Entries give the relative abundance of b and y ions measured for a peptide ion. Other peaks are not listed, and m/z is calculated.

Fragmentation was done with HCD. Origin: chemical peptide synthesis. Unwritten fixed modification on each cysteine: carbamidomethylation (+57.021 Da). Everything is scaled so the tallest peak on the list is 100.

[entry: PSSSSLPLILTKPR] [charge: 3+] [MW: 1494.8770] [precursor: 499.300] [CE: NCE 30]
mass/charge, rel_int, assignment
175.119, 16, y1
185.092, 28, b2
272.124, 6, b3
272.172, 25, y2
307.703, 17, y5++
364.245, 14, y6++
400.267, 20, y3
446.188, 6, b5
469.313, 69, y8++
501.314, 95, y4
525.855, 9, y9++
559.272, 58, b6
569.371, 6, y10++
612.887, 7, y11++
614.398, 100, y5
661.390, 12, b13++
699.919, 44, y13++
727.482, 59, y6
769.409, 36, b8
840.567, 22, y7
882.493, 9, b9
937.619, 74, y8

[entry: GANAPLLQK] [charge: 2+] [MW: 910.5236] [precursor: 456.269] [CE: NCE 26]
mass/charge, rel_int, assignment
129.066, 14, b2
147.113, 8, y1
243.109, 25, b3
275.171, 9, y2
299.700, 9, y5++
314.146, 14, b4
335.218, 1, y6++
388.255, 11, y3
392.240, 2, y7++
501.340, 6, y4
598.392, 100, y5
637.367, 2, b7
669.429, 23, y6
765.425, 1, b8
783.472, 26, y7

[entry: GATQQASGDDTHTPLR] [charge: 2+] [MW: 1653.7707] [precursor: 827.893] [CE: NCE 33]
mass/charge, rel_int, assignment
129.066, 8, b2
175.119, 15, y1
230.114, 45, b3
288.203, 2, y2
358.172, 21, b4
385.256, 75, y3
486.231, 9, b5
486.303, 32, y4
506.246, 1, y9++
549.762, 4, y10++
557.268, 11, b6
585.281, 4, y11++
623.362, 16, y5
644.300, 3, b7
649.310, 7, y12++
701.321, 1, b8
713.339, 6, y13++
724.410, 36, y6
763.863, 15, y14++
799.382, 2, y15++
839.437, 26, y7
931.375, 1, b10
954.464, 9, y8
1011.485, 46, y9
1032.423, 1, b11
1098.517, 100, y10
1169.555, 100, y11
1270.529, 13, b13
1297.613, 37, y12
1425.672, 4, y13
1480.666, 2, b15

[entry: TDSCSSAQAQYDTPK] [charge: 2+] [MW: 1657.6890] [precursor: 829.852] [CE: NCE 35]
mass/charge, rel_int, assignment
147.113, 21, y1
217.082, 91, b2
244.166, 100, y2
304.114, 29, b3
345.213, 50, y3
460.240, 28, y4
464.145, 5, b4
551.177, 3, b5
623.304, 51, y5
751.362, 32, y6
822.399, 74, y7
908.341, 3, b9
950.458, 39, y8
1021.495, 50, y9
1108.527, 58, y10
1195.559, 61, y11
1355.590, 9, y12
1442.622, 7, y13

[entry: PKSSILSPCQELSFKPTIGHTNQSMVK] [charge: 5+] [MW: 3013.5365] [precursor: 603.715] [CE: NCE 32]
mass/charge, rel_int, assignment
147.113, 64, y1
157.097, 16, b3++
226.155, 39, b2
246.181, 24, y2
257.155, 4, b5++
313.187, 20, b3
313.697, 5, b6++
357.213, 15, b7++
400.219, 14, b4
405.740, 8, b8++
438.227, 21, y12+++
464.254, 11, y4
472.735, 14, y8++
501.245, 18, y9++
513.303, 46, b5
557.787, 15, y10++
558.959, 11, y15+++
568.299, 5, b15+++
592.312, 14, y5
596.654, 10, y16+++
614.306, 8, b11++
626.387, 28, b6
634.333, 7, b17+++
639.668, 8, y17+++
656.838, 99, y12++
682.354, 13, y18+++
706.355, 25, y6
713.419, 41, b7
720.885, 21, y13++
768.049, 100, y20+++
770.403, 8, b21+++
794.419, 15, y14++
797.059, 22, y21+++
807.403, 34, y7
808.418, 16, b22+++
837.935, 32, y15++
894.477, 23, y16++
944.462, 13, y8
958.999, 13, y17++
1001.483, 29, y9
1023.028, 12, y18++
1104.578, 8, b20++
1312.668, 30, y12